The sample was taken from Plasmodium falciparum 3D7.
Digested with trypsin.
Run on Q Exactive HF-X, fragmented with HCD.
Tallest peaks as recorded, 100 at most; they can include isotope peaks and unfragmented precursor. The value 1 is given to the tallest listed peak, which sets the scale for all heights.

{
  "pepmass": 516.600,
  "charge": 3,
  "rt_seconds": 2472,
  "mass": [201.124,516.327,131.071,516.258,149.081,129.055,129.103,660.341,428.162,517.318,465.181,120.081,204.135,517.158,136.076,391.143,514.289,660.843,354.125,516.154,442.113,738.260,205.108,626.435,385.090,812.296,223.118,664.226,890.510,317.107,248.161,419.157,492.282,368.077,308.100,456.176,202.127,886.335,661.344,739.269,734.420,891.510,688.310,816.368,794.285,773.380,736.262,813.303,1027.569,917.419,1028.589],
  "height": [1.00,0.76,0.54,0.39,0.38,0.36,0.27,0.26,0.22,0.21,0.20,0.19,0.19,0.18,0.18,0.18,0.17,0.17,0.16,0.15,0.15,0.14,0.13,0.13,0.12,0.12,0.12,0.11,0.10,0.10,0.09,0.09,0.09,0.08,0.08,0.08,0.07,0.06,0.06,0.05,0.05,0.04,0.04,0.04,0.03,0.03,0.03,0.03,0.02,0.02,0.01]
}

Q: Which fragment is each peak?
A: 201.12 a2 | 129.10 y1-18 | 660.34 y11(2+) | 120.08 Imm-F | 136.08 Imm-Y | 514.29 y9(2+) | 660.84 y11(2+)+i | 890.51 y8 | 248.16 y2 | 492.28 y4 | 202.13 a2+i | 661.34 y11(2+)+2i | 734.42 y6 | 891.51 y8+i | 1027.57 y9

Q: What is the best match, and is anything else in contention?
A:
1. DIYEHGVKNPFTK (99%)

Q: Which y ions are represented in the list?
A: y2, y4, y6, y8, y9 and y11.